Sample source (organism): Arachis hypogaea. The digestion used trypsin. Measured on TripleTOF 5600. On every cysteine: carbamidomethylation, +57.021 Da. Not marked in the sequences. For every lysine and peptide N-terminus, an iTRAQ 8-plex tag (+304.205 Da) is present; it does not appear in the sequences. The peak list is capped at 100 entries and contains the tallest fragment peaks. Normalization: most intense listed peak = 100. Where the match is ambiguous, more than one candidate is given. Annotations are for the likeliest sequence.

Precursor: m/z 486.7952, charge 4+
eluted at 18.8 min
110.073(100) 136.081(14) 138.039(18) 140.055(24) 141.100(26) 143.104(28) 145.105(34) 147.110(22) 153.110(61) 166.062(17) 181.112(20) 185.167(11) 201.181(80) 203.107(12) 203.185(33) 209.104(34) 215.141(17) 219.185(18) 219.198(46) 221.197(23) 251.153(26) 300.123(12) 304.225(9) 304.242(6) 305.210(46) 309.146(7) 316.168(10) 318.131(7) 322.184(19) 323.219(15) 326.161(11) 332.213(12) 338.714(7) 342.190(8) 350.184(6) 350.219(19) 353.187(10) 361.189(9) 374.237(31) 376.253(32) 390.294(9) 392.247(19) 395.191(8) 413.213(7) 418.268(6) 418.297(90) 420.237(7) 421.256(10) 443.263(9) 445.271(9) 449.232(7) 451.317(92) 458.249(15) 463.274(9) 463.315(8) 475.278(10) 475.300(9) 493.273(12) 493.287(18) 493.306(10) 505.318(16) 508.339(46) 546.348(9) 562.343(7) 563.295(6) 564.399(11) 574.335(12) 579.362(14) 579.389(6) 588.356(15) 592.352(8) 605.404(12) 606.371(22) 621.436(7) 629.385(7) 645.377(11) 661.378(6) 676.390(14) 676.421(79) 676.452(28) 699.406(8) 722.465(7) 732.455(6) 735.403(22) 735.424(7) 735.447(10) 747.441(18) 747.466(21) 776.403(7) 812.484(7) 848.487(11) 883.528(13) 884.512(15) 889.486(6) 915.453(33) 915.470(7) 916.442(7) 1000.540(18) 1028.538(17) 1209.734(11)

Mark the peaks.
110.07 = immonium H | 305.21 = tag ion | 318.13 = internal STE | 322.18 = internal IHA | 338.71 = y4 2+ | 350.22 = internal VIH | 374.24 = y5 2+ | 390.29 = a1 | 418.30 = b1 | 421.26 = internal VIHA | 451.32 = y1 | 508.34 = y2 | 562.34 = y3-NH3 | 588.36 = b3-H2O | 606.37 = b3 | 676.42 = y4 | 735.42 = b4 | 747.44 = b12 2+ | 747.47 = y5 | 848.49 = b5 | 884.51 = y6

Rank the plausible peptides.
LSTEIVIHAPAGK - very strong

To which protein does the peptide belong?
Bet v I/Major latex protein domain-containing protein (Ahy_B08g090134, A0A444XZJ1), residues 7 to 19 (shared; other genes: 3).